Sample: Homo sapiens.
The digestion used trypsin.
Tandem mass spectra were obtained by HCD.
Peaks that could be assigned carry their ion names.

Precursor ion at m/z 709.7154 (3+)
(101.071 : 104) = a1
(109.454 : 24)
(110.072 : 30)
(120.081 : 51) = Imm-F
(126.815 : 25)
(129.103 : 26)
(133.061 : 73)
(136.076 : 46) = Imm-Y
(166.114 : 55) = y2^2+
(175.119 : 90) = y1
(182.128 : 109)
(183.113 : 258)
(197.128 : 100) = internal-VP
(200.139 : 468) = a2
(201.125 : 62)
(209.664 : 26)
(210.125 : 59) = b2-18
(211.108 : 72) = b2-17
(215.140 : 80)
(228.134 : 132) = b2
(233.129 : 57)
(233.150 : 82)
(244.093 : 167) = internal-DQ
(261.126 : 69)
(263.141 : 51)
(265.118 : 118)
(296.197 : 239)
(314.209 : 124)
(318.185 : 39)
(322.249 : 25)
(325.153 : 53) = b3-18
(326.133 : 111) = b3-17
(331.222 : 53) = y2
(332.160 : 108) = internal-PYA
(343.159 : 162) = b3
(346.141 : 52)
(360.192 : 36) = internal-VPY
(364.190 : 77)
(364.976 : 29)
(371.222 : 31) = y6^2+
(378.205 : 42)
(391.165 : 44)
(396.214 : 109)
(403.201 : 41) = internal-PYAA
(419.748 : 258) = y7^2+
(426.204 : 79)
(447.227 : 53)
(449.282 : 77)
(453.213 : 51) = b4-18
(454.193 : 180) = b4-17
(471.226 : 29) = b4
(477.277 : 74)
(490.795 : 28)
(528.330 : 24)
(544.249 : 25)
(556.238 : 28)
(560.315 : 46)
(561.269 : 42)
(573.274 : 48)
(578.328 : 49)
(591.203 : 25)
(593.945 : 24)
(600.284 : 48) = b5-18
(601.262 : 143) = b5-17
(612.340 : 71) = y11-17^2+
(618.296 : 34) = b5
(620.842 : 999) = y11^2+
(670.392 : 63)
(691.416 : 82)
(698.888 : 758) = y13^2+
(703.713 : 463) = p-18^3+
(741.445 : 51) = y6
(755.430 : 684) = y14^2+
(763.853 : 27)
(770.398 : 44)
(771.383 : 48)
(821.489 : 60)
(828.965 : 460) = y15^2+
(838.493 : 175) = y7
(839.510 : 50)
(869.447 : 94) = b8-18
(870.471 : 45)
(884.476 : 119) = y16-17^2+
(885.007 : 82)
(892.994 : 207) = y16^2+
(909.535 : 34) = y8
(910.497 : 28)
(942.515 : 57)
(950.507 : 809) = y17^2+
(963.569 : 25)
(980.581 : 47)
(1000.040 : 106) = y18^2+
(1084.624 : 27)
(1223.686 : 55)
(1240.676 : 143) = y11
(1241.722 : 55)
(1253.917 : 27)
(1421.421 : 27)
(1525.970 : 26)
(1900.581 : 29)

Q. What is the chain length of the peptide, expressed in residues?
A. The peptide is 19 residues long.

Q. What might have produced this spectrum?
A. QVDQFLGVPYAAPPLAERR (99%)

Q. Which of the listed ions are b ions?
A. b2, b3, b4 and b5.

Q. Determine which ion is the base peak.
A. You are looking at y11^2+ at m/z 620.842, which corresponds to the last 11 residues (PYAAPPLAERR), charge 2+.